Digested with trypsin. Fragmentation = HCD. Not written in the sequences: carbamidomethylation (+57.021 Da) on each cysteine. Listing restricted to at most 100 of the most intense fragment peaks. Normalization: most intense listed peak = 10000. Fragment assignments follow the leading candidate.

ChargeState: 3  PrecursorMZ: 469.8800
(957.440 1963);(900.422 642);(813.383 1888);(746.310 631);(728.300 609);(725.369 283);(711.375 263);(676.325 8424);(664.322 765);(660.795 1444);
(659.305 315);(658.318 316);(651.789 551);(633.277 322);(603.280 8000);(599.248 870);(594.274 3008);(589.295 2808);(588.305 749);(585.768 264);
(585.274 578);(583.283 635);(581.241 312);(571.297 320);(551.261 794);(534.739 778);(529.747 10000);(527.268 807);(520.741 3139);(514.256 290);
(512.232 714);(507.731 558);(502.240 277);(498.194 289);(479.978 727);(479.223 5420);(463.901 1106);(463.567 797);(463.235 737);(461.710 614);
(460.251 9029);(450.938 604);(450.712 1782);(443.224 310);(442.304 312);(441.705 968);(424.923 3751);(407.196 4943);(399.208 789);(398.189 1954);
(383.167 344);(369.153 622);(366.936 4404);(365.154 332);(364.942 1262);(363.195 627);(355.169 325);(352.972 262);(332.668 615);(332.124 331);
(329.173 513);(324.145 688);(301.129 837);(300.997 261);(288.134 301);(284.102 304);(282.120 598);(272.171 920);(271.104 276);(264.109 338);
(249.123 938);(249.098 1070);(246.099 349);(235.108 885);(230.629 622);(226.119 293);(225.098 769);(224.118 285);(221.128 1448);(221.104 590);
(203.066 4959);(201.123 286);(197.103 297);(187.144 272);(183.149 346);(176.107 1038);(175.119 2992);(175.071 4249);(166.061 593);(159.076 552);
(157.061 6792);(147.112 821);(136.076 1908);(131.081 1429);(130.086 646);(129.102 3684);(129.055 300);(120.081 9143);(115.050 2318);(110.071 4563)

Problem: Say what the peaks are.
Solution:
175.119: y1 +R
363.195: y3 +ST
460.251: y4 +P
230.629: y4^2
589.295: y5 +E
676.325: y6 +S
813.383: y7 +H
407.196: y7^2
900.422: y8 +S
450.712: y8^2
957.440: y9 +G
479.223: y9^2
529.747: y10^2 +T
603.280: y11^2 +F
660.795: y12^2 +D
203.066: b2 +SD
443.224: y4-17
658.318: y6-18
659.305: y6-17
398.189: y7-18^2
441.705: y8-18^2
520.741: y10-18^2
594.274: y11-18^2
651.789: y12-18^2
332.124: b3-18
175.071: a2
131.081: internal TG-28
159.076: internal TG
197.103: internal SH-28
221.128: internal FT-28
225.098: internal SH
249.123: internal FT
264.109: internal GSH-18
282.120: internal GSH
369.153: internal GSHS
383.167: internal TGSH
110.071: Imm-H
120.081: Imm-F

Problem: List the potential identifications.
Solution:
1. SDFTGSHSEPSTR (90%)

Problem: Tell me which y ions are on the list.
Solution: y1, y3, y4, y5, y6, y7, y8, y9, y10, y11 and y12.

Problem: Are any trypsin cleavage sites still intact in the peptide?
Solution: There are none.

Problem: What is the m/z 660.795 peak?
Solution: The ion at m/z 660.795 is y12^2, corresponding to the last 12 residues (DFTGSHSEPSTR), charge 2+.

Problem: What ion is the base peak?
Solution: Ion: y10^2. m/z: 529.747. Corresponds to the last 10 residues (TGSHSEPSTR), charge 2+.